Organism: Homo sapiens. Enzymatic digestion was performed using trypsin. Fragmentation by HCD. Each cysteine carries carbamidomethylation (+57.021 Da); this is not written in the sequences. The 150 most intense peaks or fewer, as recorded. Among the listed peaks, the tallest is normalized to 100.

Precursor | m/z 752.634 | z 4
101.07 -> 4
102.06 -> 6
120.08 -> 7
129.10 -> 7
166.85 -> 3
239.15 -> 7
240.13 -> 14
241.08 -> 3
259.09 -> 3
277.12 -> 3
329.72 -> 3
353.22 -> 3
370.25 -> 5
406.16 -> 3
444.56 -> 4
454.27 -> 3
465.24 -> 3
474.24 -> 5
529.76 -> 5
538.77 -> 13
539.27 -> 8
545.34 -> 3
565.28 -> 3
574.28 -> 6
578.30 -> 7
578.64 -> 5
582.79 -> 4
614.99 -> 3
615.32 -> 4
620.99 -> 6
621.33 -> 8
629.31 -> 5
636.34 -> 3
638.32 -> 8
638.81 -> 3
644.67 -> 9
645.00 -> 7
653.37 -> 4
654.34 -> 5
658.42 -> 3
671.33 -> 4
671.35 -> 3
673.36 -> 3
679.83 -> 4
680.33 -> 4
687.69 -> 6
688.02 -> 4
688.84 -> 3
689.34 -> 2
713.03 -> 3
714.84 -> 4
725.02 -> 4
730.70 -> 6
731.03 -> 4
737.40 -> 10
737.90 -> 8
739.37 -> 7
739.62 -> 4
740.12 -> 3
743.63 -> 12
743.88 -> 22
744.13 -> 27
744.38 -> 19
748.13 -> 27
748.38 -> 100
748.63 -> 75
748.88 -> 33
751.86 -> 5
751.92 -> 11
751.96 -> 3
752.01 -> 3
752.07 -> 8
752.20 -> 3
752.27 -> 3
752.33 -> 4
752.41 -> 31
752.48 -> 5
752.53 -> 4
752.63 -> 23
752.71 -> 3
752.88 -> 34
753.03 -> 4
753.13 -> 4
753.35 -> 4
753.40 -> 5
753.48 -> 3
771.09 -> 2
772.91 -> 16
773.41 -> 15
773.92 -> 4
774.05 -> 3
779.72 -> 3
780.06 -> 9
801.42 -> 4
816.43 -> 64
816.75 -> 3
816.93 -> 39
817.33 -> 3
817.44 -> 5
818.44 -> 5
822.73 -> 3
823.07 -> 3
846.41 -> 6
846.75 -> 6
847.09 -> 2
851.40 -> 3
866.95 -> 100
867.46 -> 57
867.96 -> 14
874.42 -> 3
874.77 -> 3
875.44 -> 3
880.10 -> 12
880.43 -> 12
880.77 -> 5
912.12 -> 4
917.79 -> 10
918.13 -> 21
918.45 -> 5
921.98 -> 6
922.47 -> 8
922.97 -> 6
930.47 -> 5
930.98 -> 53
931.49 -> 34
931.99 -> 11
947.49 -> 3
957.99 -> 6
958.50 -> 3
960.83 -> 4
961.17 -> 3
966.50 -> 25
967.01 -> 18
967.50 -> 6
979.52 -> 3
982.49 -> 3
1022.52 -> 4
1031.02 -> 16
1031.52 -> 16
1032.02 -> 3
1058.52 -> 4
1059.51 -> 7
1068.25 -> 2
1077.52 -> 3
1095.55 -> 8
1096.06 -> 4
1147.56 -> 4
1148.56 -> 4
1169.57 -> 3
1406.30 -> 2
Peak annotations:
ion	m/z
y4	545.34
y5	658.42
y5++	329.72
y11++	737.40
y12++	772.91
y13++	816.43
y14++	866.95
y14+++	578.30
y15++	930.98
y15+++	620.99
y16++	966.50
y16+++	644.67
y17++	1031.02
y17+++	687.69
y18++	1095.55
y18+++	730.70
y19+++	779.72
y20+++	822.73
y21+++	846.41
y22+++	880.10
y23+++	917.79
b3	370.25
b8	947.49
b8++	474.24
b9++	538.77
b10	1147.56
b10++	574.28
b11++	638.32
b12++	688.84
b17++	982.49
y15-H2O++	921.98
y15-NH3++	922.47
y16-NH3++	957.99
y17-NH3++	1022.52
b2-H2O	239.15
b2-NH3	240.13
b2-H2O++	120.08
b3-NH3	353.22
b4-NH3	454.27
b6-H2O	653.37
b6-NH3	654.34
b7-NH3	801.42
b8-H2O++	465.24
b9-H2O	1058.52
b9-NH3	1059.51
b9-H2O++	529.76
b10-H2O++	565.28
b11-H2O++	629.31
b12-H2O++	679.83
a1	101.07
parent-H2O++++	748.13
parent-NH3++++	748.38
parent++++	752.63
int EE-H2O	241.08
int EE	259.09
int EF	277.12
int EFE	406.16
immonium E	102.06
b9++ isotope	539.27
y14+++ isotope	578.64
y15+++ isotope	621.33
b11++ isotope	638.81
y16+++ isotope	645.00
y17+++ isotope	688.02
y18+++ isotope	731.03
y11++ isotope	737.90
parent-NH3++++ isotope	748.63
parent-NH3++++ 2nd isotope	748.88
parent++++ isotope	752.88
parent++++ 2nd isotope	753.13
y12++ isotope	773.41
y13++ isotope	816.93
y13++ 2nd isotope	817.44
y21+++ isotope	846.75
y21+++ 2nd isotope	847.09
y14++ isotope	867.46
y14++ 2nd isotope	867.96
y22+++ isotope	880.43
y22+++ 2nd isotope	880.77
y23+++ isotope	918.13
y23+++ 2nd isotope	918.45
y15-NH3++ isotope	922.97
y15++ isotope	931.49
y15++ 2nd isotope	931.99
y16++ isotope	967.01
y16++ 2nd isotope	967.50
y17++ isotope	1031.52
y17++ 2nd isotope	1032.02
y18++ isotope	1096.06
b10 isotope	1148.56
Top hit: QKLTAEFEEAQTSACRLQEELEKLR (prob. 0.99)
PTMs: only the fixed ones; Monoisotopic mass: 3006.5080 Da; Organism: Homo sapiens; Residues the ladder does not order: Q1-K2, C15-L17, Q18-E20, E22-R25